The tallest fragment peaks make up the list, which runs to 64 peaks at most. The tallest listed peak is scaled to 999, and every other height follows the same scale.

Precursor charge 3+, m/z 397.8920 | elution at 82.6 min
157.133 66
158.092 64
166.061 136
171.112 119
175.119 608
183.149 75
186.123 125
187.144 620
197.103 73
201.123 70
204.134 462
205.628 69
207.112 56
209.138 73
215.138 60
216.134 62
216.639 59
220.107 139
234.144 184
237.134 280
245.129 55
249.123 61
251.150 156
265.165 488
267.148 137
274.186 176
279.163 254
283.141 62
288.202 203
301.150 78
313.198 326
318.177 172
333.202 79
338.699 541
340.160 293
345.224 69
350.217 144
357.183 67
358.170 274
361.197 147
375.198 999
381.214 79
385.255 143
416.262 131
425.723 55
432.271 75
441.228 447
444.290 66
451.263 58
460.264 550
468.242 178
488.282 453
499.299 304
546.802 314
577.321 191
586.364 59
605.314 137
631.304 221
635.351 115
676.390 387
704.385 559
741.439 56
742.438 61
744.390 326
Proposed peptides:
  VGRFPFIGNGK - 0.99
Modified residues: none | Elemental formula: C56H86N16O13 | Calculated mass: 1190.6560 Da | Intensity explained: 40% | Cleavages seen: 8 of 10 | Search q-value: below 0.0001 | From protein: Dihydrolipoyl dehydrogenase (SPO2222, Q5LRA7) | Organism: Ruegeria pomeroyi | Observed mass: 1190.654 Da
Fragment assignments:
375.20,y(4)
704.39,b(6)
460.26,b(4)
204.13,y(2)
488.28,y(5)
676.39,a(6)
313.20,b(3)
546.80,y(10) 2+
358.17,y(4)-NH3
279.16,b(5) 2+
318.18,y(3)
361.20,int GRF
186.12,y(2)-H2O
635.35,y(6)
301.15,y(3)-NH3
432.27,a(4)
Likely co-fragmented peptide: TLVHLYSFSK, 3+, precursor 398.89. Ions: b(2) 215.14, y(2) 234.14, y(3) 381.21, b(4) 451.26, y(4) 468.24, y(5) 631.30, y(6) 744.39

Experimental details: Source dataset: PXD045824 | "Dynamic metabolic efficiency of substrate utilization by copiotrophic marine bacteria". Organisms in this study: Alteromonas macleodii and Ruegeria pomeroyi DSS-3. Experimental condition: strain: DSS-3; material: cells; medium: acetate. Proteins were cut into peptides with trypsin. Instrument: Orbitrap Fusion.